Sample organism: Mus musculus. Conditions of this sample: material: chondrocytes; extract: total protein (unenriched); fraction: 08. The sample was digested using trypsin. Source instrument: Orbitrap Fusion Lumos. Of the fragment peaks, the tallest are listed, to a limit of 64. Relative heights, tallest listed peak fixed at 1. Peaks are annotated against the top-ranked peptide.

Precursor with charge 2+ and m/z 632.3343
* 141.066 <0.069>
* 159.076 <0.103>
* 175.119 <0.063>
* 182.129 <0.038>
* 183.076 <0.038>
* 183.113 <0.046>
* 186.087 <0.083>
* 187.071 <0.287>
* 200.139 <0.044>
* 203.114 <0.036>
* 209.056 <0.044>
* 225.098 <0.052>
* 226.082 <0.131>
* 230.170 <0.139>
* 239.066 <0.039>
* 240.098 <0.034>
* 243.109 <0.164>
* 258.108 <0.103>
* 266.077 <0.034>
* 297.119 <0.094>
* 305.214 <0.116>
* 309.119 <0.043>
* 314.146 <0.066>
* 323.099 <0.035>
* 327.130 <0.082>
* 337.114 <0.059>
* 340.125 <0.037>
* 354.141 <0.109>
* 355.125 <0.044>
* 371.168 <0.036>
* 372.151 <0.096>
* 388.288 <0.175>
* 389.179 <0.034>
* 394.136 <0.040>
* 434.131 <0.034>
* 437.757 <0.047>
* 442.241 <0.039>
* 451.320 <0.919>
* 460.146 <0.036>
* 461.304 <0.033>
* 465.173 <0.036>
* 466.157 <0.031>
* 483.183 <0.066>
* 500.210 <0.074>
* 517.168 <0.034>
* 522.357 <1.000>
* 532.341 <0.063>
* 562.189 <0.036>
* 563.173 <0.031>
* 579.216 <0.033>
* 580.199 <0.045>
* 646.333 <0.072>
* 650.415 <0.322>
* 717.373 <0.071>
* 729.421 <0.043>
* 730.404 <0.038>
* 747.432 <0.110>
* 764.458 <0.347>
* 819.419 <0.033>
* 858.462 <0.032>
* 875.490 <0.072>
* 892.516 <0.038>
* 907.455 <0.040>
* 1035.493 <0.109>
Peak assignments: 451.320 y1, 522.357 y2, 650.415 y3, 764.458 y4, 892.516 y5, 187.071 b2, 258.108 b3, 372.151 b4, 500.210 b5, 747.432 y4-NH3, 875.490 y5-NH3, 240.098 b3-H2O, 354.141 b4-H2O, 355.125 b4-NH3, 483.183 b5-NH3, 159.076 a2, 186.087 internal AN, 243.109 internal NQ, 314.146 internal ANQ, 371.168 internal QNQ, 305.214 intact tag
Candidate: GEANQNQAK[TMTpro] - 99%
Mods: a TMTpro tag on K9
Chemical formula: C45[13C]7H87N15[15N]2O19
Mass error: +0.1 ppm
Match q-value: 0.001
From protein: Ribosome-binding protein 1 (Rrbp1, Q99PL5)
Taxon: Mus musculus
Residues whose order the peaks leave open: G1-E2